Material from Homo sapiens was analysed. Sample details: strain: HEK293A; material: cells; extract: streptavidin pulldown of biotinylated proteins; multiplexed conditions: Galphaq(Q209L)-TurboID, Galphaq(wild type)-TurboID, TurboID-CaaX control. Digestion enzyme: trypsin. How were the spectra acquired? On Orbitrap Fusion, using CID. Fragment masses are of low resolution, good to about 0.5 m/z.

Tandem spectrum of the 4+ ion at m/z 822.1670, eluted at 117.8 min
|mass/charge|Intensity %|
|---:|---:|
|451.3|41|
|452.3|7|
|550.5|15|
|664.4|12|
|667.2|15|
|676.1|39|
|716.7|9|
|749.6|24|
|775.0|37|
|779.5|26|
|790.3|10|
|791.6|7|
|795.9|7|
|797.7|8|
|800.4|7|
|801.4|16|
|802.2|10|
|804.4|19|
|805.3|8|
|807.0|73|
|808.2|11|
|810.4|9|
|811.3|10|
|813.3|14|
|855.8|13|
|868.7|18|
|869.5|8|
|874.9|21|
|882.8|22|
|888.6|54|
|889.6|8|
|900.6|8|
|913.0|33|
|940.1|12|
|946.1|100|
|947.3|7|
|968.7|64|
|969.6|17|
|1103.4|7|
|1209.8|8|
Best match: (tmtpro)-LMYEHNLQRTAC(cam)NMTYGSFGGVK(tmtpro)
Est. probability: 90%
Formula: C131[13C]14H227N35[15N]4O41S3 | Calculated mass: 3284.6390 Da | Share of listed intensity explained: 44% | Bond coverage: 6 of 22 | Protein: Protein PTHB1 (BBS9, Q3SYG4) | Location: 125-147 | Observed mass: 3284.639 Da | Residues whose order the peaks leave open: L1-T10, A11-N13, M14-S18
Ion assignments: b22+++ = 946.1, b13++ = 968.7, y1 = 451.3, y10++ = 676.1, b21+++ or y21+++ = 913.0, b19+++ = 874.9, y2 = 550.5, y12++ or a4 = 813.3, y4 = 664.4, y5 = 811.3, y1 M+1 = 452.3, b10++ = 795.9